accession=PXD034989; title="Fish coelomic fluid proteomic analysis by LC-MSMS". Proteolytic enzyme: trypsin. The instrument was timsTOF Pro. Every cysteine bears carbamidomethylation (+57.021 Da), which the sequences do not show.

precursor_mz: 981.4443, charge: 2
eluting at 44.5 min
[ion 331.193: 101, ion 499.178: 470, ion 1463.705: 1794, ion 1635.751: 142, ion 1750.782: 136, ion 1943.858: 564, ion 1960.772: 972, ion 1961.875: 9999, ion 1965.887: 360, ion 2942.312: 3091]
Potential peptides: {"NPDGDPRPWCFTTSPSK": "fairly confident, 90%"}
Formula: C85H124N24O28S | Matched intensity: 72% | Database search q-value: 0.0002
Fragment matches:
- 331.193: y3
- 1463.705: y12
- 1635.751: y14
- 1750.782: y15
- 499.178: b5
- 1961.875: precursor